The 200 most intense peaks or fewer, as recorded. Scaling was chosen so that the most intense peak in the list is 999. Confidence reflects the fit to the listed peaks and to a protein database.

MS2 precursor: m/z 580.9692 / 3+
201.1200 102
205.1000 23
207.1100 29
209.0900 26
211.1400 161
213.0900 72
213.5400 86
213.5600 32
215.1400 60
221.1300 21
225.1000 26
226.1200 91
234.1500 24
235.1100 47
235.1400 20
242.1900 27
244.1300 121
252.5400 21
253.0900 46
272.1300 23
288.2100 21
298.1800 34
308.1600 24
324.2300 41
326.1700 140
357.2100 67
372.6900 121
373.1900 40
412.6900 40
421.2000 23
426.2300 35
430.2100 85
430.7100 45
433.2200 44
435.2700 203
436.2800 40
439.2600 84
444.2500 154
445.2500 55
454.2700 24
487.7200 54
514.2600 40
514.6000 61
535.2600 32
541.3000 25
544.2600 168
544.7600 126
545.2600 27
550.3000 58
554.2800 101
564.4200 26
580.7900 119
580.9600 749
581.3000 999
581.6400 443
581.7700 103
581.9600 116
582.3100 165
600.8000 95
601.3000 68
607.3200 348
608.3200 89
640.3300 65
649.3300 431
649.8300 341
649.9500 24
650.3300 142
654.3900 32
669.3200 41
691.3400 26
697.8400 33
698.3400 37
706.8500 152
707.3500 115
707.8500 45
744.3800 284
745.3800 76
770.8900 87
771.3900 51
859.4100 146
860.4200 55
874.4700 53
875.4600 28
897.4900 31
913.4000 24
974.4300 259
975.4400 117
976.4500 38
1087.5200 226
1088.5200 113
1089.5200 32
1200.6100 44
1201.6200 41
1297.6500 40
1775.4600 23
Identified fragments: b2 = 201.1200, internal KD = 244.1300, internal PLL = 324.2300, internal DPL = 326.1700, y6^2 = 372.6900, y6^2 iso1 = 373.1900, y7-H2O^2 = 421.2000, b4-H2O = 426.2300, y7^2 = 430.2100, y7^2 iso1 = 430.7100, y3 = 435.2700, b4 = 444.2500, b4 iso1 = 445.2500, y8^2 = 487.7200, y13^3 = 514.2600, y9-H2O^2 = 535.2600, b5 = 541.3000, y9^2 = 544.2600, y9^2 iso1 = 544.7600, y9^2 iso2 = 545.2600, y4 = 550.3000, internal PLLDD = 554.2800, y10^2 = 600.8000, y10^2 iso1 = 601.3000, y5 = 607.3200, y5 iso1 = 608.3200, y11-H2O^2 = 640.3300, y11^2 = 649.3300, y11^2 iso1 = 649.8300, y11^2 iso2 = 650.3300, b6 = 654.3900, internal PLLDDH = 691.3400, y12-H2O^2 = 697.8400, y12-NH3^2 = 698.3400, y12^2 = 706.8500, y12^2 iso1 = 707.3500, y12^2 iso2 = 707.8500, y6 = 744.3800, y6 iso1 = 745.3800, y13^2 = 770.8900, y13^2 iso1 = 771.3900, y7 = 859.4100, y7 iso1 = 860.4200, y8 = 974.4300, y8 iso1 = 975.4400, y8 iso2 = 976.4500, y9 = 1087.5200, y9 iso1 = 1088.5200, y9 iso2 = 1089.5200, y10 = 1200.6100, y10 iso1 = 1201.6200, y11 = 1297.6500
Ranking:
- SLKDPLLDDHGDFIR (99%)
Mods: none
Chemical formula: C77H121N21O25
Measured neutral mass: 1739.886 Da
Termini: one end was not made by the enzyme
Order taken from the database: S1-L2, F13-R15

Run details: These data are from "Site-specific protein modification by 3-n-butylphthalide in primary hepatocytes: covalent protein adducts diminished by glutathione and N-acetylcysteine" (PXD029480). The sample is from Rattus norvegicus. The study compares the hepatotoxicity of 3-n-butylphthalide and its major metabolites in primary human and rat hepatocytes, and maps covalent protein adducts formed by the reactive metabolite 3-OH-NBP. It also tests whether glutathione or N-acetylcysteine reduces these adducts. The single deposited run appears to be a control sample from rat hepatocytes. The proteins had been digested by trypsin. MS instrument: Q Exactive HF-X.